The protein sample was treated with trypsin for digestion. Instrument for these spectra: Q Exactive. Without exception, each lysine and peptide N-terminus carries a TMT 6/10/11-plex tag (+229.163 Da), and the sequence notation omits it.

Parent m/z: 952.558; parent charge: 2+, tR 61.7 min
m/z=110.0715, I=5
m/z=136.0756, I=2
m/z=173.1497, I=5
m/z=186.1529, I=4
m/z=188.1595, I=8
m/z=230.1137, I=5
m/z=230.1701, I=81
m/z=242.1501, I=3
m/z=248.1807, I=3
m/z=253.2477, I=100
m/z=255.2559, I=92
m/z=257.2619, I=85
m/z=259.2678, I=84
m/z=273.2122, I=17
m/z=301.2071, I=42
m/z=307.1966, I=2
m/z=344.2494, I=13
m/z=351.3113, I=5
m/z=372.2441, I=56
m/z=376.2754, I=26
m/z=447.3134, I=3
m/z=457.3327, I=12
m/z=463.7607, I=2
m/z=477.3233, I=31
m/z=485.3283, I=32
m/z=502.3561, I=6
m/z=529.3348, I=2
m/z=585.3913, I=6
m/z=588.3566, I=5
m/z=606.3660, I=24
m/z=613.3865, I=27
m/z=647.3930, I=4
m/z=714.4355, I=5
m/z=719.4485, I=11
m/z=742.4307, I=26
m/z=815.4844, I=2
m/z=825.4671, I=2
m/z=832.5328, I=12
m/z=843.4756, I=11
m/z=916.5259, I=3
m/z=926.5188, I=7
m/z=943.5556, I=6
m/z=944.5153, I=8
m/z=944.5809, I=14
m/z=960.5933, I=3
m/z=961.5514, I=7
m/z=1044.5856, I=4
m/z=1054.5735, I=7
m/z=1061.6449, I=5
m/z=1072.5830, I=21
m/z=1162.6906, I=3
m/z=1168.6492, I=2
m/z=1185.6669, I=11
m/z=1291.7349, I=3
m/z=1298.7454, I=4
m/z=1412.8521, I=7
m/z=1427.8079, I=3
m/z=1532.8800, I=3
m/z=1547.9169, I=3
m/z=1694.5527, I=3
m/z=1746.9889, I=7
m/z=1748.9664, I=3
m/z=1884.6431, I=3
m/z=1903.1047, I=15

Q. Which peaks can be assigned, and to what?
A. 230.1701 = cleaved tag; 372.2441 = b2; 301.2071 = b1; 485.3283 = b3; 477.3233 = y2; 613.3865 = b4; 742.4307 = b5; 376.2754 = y1; 606.3660 = y3; 1072.5830 = b8; 273.2122 = a1; 344.2494 = a2; 832.5328 = y5; 457.3327 = a3; 1185.6669 = b9; 843.4756 = b6; 719.4485 = y4; 1054.5735 = b8-H2O; 926.5188 = b7-H2O; 585.3913 = a4; 943.5556 = prec-H2O++; 1061.6449 = y7; 230.1137 = internal TQ; 588.3566 = y3-H2O; 714.4355 = a5; 1044.5856 = a8; 1298.7454 = b10; 1291.7349 = y9; 1162.6906 = y8; 960.5933 = y6; 1532.8800 = y11; 242.1501 = internal LQ; 1168.6492 = b9-NH3; 815.4844 = a6; 825.4671 = b6-H2O

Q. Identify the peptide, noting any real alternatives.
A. AALQETTQLIETK 99%